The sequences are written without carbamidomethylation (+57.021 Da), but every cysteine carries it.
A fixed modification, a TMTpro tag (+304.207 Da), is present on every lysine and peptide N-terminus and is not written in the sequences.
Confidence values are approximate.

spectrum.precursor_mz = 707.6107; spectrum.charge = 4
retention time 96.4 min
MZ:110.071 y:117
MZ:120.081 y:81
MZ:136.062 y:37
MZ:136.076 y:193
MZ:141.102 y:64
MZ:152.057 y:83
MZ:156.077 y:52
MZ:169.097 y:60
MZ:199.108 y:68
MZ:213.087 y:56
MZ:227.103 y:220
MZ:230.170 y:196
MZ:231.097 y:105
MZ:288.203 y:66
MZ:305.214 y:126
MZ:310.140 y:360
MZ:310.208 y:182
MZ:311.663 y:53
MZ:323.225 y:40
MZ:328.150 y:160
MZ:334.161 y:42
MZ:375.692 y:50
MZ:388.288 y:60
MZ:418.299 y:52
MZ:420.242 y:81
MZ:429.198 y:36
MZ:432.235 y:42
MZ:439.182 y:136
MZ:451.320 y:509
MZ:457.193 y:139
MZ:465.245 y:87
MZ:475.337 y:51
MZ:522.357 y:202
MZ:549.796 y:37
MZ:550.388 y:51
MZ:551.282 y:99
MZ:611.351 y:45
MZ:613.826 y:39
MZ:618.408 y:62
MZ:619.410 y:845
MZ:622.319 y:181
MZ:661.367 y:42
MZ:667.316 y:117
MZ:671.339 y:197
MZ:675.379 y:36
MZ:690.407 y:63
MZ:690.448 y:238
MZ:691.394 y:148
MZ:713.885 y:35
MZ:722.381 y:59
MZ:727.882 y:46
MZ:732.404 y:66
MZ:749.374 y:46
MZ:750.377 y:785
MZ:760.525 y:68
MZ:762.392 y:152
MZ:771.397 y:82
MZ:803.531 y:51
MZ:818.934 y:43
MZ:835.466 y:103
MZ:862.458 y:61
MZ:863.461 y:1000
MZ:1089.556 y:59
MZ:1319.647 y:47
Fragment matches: y1 = 156.077; y7 = 667.316; y7(2+) = 334.161; b1 = 418.299; b8(2+) = 549.796; b9(2+) = 613.826; b10(2+) = 671.339; b11(2+) = 727.882; b12(2+) = 771.397; b12-H2O(2+) = 762.392; b13-H2O(2+) = 818.934; immonium H = 110.071; immonium Y = 136.076; tag ion = 305.214
Peptide: LSGVQDGHQDISLLYTEPGAGQTH
Match probability: 65%

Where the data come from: The sample is from Homo sapiens. Protein digestion was performed with trypsin. Run on Orbitrap Exploris 480, fragmented with HCD.